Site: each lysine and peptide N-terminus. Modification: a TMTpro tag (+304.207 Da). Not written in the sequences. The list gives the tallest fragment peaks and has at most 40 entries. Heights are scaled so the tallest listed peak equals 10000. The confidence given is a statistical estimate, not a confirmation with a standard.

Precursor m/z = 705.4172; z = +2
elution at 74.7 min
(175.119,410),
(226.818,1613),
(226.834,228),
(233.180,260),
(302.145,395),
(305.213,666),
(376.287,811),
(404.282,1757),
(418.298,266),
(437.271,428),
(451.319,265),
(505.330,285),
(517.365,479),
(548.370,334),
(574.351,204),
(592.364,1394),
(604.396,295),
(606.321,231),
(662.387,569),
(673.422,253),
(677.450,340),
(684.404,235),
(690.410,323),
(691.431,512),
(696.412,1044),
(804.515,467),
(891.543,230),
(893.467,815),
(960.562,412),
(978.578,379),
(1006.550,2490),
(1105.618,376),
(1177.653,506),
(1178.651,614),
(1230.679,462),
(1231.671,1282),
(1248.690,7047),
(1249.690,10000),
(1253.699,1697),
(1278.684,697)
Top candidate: VLSSLSSLGSR (high)
Formula: C54[13C]7H109N15[15N]2O20
Precursor mass error: -0.8 ppm
Matched intensity: 28%
Backbone bonds with an ion: 8 of 10
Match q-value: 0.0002
Measured neutral mass: 1408.820 Da
Marked peaks:
(175.119,410) "y1",
(226.818,1613) "?",
(226.834,228) "?",
(233.180,260) "?",
(302.145,395) "y3-NH3",
(305.213,666) "tag ion",
(376.287,811) "a1",
(404.282,1757) "b1",
(418.298,266) "?",
(437.271,428) "?",
(451.319,265) "?",
(505.330,285) "?",
(517.365,479) "b2",
(548.370,334) "?",
(574.351,204) "?",
(592.364,1394) "?",
(604.396,295) "b3",
(606.321,231) "y6",
(662.387,569) "?",
(673.422,253) "b4-H2O",
(677.450,340) "?",
(684.404,235) "?",
(690.410,323) "?",
(691.431,512) "b4",
(696.412,1044) "precursor-H2O++",
(804.515,467) "b5",
(891.543,230) "b6",
(893.467,815) "y9",
(960.562,412) "b7-H2O",
(978.578,379) "b7",
(1006.550,2490) "y10",
(1105.618,376) "?",
(1177.653,506) "?",
(1178.651,614) "?",
(1230.679,462) "?",
(1231.671,1282) "?",
(1248.690,7047) "?",
(1249.690,10000) "?",
(1253.699,1697) "?",
(1278.684,697) "?"

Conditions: Cleaved with trypsin. Mass spectrometer used: Orbitrap Fusion Lumos.